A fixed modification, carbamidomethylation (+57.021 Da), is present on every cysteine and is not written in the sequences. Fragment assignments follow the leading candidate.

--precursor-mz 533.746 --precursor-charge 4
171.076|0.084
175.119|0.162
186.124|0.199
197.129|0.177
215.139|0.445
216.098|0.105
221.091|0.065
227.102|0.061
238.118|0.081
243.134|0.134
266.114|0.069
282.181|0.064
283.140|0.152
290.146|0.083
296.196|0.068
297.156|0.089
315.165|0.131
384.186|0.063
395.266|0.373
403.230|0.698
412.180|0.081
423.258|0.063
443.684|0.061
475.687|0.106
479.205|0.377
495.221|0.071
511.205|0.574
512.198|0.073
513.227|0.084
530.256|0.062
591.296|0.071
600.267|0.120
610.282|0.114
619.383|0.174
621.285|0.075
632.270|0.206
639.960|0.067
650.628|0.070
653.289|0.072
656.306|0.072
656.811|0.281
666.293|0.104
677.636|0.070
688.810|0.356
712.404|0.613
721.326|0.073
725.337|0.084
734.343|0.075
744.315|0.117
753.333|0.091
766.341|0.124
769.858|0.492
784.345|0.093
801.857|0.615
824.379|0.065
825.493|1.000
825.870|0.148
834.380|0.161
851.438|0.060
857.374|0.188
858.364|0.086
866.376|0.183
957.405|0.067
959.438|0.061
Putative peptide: no reliable match

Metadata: This sample is of Homo sapiens origin. The proteins underwent trypsin digestion. Instrument: Q Exactive HF; fragmentation: HCD.